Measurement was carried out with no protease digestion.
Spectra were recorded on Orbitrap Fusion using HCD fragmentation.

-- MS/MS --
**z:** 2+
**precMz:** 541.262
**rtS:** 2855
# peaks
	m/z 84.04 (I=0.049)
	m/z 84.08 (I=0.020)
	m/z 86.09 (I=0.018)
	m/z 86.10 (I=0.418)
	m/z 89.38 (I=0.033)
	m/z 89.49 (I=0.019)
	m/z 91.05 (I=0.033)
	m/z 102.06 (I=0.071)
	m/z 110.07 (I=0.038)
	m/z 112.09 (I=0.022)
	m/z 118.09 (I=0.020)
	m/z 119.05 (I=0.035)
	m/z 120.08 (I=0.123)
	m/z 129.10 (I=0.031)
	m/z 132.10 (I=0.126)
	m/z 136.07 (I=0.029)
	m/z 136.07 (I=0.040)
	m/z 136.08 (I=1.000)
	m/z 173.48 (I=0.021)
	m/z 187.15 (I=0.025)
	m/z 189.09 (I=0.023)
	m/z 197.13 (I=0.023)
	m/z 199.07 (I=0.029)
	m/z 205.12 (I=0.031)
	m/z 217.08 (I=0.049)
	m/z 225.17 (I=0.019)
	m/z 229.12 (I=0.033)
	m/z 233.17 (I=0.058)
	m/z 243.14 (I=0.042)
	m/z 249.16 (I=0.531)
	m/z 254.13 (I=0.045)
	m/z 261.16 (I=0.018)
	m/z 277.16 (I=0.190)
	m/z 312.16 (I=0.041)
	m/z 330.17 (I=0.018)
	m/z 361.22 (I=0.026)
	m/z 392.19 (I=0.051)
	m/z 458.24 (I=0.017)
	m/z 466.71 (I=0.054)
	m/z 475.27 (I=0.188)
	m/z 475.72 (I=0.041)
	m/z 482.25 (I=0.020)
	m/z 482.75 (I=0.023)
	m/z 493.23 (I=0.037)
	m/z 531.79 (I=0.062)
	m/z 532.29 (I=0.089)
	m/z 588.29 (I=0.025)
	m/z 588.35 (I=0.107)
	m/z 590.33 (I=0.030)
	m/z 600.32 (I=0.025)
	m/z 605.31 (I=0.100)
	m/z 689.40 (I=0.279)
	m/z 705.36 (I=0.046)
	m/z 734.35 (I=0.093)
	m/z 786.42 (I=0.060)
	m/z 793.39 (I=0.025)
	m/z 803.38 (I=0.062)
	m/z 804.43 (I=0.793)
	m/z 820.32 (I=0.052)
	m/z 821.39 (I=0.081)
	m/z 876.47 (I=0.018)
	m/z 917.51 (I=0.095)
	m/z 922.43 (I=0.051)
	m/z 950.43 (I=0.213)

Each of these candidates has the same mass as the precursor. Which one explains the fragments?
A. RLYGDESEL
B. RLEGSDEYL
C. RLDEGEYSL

A, sequence RLYGDESEL. Counting the matched b and y ions gives 6 for A, 3 for B and 3 for C.

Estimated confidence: very strong
Labelled peaks:
84.04: Imm-E-H2O
86.10: Imm-L/I
102.06: Imm-E
112.09: Imm-R-NH3
132.10: y1
136.08: Imm-Y
243.14: y2-H2O
330.17: y3-H2O
466.71: b8-H2O²⁺
475.72: b8²⁺
605.31: b5
734.35: b6
793.39: a7
803.38: b7-H2O
821.39: b7
922.43: a8
950.43: b8
Another precursor seems to contribute: YLDTINRSV (2+, m/z 540.79): y1 118.09, y2 205.12, b2 277.16, y3 361.22, b3 392.19, y4 475.27, b4 493.23, y5 588.35, y6 689.40, y7 804.43, b7 876.47, y8 917.51